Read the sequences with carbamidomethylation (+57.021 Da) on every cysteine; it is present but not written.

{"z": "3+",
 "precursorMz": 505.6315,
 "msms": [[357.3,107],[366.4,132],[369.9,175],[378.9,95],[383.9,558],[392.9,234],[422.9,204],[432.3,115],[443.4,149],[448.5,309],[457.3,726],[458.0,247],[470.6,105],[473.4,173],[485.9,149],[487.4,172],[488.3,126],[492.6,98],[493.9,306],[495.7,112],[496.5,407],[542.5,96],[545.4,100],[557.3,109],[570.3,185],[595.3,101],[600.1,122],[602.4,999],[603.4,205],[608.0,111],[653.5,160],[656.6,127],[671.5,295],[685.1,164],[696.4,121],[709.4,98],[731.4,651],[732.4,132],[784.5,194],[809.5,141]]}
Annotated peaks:
m/z 366.4: y_7^2+
m/z 383.9: b_8-18^2+
m/z 392.9: b_8^2+
m/z 422.9: y_8^2+
m/z 432.3: y_4
m/z 448.5: b_9-18^2+
m/z 457.3: b_5 or b_9^2+
m/z 473.4: y_9^2+
m/z 485.9: b_10^2+
m/z 542.5: b_11^2+
m/z 545.4: y_5
m/z 600.1: b_12^2+
m/z 602.4: y_6
m/z 603.4: y_6 M+1
m/z 653.5: b_7-18
m/z 656.6: b_13^2+ or y_13-18^2+
m/z 671.5: b_7
m/z 685.1: b_14^2+ or y_14-18^2+
m/z 731.4: y_7
m/z 732.4: y_7 M+1
m/z 784.5: b_8
Best hit: KGGTLLTIEGIDLGK [very strong]
Chemical formula: C67H119N17O22 | Calculated monoisotopic mass: 1513.8716 Da | Mass error: +0.7 ppm | Explained intensity: 66% | Cleavages seen: 7 of 14 | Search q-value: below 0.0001 | Observed mass: 1513.873 Da | Order not fixed by the main ion series: K1-L6, L13-K15

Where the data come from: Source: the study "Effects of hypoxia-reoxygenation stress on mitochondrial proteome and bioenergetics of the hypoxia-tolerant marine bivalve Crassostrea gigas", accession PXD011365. Derived from Magallana gigas. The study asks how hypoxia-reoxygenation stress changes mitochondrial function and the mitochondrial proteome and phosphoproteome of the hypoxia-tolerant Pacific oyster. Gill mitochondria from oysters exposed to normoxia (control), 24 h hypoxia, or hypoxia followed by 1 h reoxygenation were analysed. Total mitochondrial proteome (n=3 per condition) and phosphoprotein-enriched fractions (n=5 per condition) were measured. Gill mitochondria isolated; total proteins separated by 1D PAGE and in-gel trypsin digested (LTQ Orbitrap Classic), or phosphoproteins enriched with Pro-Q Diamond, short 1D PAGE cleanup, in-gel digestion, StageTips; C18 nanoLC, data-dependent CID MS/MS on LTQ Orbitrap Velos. Conditions of this sample: material: gill mitochondria; extract: phosphoprotein-enriched mitochondrial proteins. Digestion protease: trypsin. Fragments were measured at unit resolution, so match them within 0.5 m/z.